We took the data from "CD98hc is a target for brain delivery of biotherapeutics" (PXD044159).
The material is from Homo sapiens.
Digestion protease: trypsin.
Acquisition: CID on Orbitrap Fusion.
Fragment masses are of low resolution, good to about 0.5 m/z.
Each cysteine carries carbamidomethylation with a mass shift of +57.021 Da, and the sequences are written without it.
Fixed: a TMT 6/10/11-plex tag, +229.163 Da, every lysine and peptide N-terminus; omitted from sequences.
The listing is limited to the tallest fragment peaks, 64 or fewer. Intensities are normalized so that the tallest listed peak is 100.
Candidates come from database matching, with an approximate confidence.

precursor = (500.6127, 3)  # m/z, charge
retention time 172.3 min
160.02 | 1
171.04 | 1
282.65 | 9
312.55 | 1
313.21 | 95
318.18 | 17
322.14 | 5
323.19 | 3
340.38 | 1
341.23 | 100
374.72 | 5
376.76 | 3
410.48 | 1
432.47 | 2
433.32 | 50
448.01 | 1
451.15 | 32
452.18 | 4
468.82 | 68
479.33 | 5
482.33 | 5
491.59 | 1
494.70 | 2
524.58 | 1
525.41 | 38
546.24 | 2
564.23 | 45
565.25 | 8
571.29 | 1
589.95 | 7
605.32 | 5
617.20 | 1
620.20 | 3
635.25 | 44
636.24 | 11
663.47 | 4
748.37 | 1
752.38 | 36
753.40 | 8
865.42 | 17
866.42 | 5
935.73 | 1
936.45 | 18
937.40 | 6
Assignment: FIDFLAIEM[+15.9949]R
Estimated probability: 90%
Runners-up: none in contention
Chemical formula: C67[13C]4H111N14[15N]O18S
Calculated mass: 1498.8057 Da
Precursor mass error: +7.1 ppm
Intensity explained: 66%
Bonds covered: 7 of 9
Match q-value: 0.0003
From protein: Laminin subunit alpha-2 (LAMA2, P24043)
Precursor neutral mass: 1498.816 Da
Residues whose order the peaks leave open: F1-D3
Assignments:
322.14	y2+
451.15	y3+
564.23	y4+
282.65	y4++
635.25	y5+
318.18	y5++
748.37	y6+
374.72	y6++
605.32	b3+
752.38	b4+
376.76	b4++
865.42	b5+
433.32	b5++
936.45	b6+
468.82	b6++
525.41	b7++
589.95	b8++
663.47	b9++
494.70	parent-H2O+++
452.18	y3+ 13C
565.25	y4+ 13C
636.24	y5+ 13C
753.40	b4+ 13C
866.42	b5+ 13C
937.40	b6+ 13C